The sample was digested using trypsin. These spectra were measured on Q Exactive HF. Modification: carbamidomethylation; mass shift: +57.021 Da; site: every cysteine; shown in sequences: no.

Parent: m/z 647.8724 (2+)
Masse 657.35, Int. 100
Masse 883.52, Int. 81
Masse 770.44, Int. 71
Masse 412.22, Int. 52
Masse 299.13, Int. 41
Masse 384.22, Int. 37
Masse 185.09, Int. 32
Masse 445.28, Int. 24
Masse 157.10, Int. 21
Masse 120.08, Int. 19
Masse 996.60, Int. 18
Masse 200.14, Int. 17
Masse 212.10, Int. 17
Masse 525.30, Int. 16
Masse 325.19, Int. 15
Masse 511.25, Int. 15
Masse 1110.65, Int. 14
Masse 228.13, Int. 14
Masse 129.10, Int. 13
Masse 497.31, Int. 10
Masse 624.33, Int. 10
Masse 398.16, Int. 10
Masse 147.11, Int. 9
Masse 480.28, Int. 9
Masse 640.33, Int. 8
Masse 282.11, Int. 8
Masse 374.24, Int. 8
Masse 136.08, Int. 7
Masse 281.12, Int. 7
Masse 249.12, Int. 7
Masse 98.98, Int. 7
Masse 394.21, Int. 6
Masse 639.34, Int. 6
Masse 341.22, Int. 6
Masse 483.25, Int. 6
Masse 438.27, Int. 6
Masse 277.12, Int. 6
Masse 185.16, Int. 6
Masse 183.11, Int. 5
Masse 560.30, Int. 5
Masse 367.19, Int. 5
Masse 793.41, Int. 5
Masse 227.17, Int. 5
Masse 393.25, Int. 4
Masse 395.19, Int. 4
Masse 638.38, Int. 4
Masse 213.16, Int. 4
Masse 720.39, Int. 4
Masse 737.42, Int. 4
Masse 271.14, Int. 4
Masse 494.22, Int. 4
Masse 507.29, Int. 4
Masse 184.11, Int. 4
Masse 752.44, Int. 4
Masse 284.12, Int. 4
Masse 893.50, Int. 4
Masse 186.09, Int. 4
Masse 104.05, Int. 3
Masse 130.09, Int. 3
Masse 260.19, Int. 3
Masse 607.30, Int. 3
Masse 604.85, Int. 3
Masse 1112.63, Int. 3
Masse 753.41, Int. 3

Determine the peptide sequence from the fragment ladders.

The neutral mass of the precursor (m/z 647.8724, 2+) is 1293.730 Da.

Series: y; read from: C-terminus; start: water plus a proton (19.018):
y1 147.11: +128.09 = K
y2 260.19: +113.08 = L/I
y3 374.24: +114.05 = N
y4 445.28: +71.04 = A
y5 560.30: +115.02 = D
y6 657.35: +97.05 = P
y7 770.44: +113.09 = L/I
y8 883.52: +113.08 = L/I
y9 996.60: +113.08 = L/I
y10 1110.65: +114.05 = N
Remaining mass between the last y ion and MH+: 184.09 = a gap that may be P + S (this step gives no order)

Series: b; read from: N-terminus; start: a proton (1.007):
b2 185.09: +184.08 = a gap that may be P + S (this step gives no order)
b3 299.13: +114.04 = N
b4 412.22: +113.09 = L/I
b5 525.30: +113.08 = L/I
b6 638.38: +113.08 = L/I

Partial sequence: {184.08}NLLLPDANLK. Read L as L or I.

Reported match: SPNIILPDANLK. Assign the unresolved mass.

184.08 Da is SP, whose residues add up to 184.085.
Total: 1293.729 Da calculated, 1293.730 Da from the precursor.

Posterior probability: 99%
Ions assigned: y_6 (657.35), y_8 (883.52), y_7 (770.44), b_4 (412.22), b_3 (299.13), a_4 (384.22), b_2 (185.09), y_4 (445.28), a_2 (157.10), y_9 (996.60), internal NI-CO (200.14), internal PN (212.10), b_5 (525.30), internal PNI (325.19), internal PDANL (511.25), y_10 (1110.65), internal NI (228.13), y_1-H2O (129.10), a_5 (497.31), internal PDAN (398.16), y_1 (147.11), y_6-NH3 (640.33), b_3-NH3 (282.11), y_3 (374.24), b_3-H2O (281.12), b_4-H2O (394.21), y_6-H2O (639.34), internal NII (341.22), internal PNII (438.27), y_5 (560.30), internal II (227.17), b_4-NH3 (395.19), b_6 (638.38), a_3 (271.14), b_5-H2O (507.29), internal PN-CO (184.11), internal PDA (284.12), y_1-NH3 (130.09), y_2 (260.19), y_7-NH3 (753.41)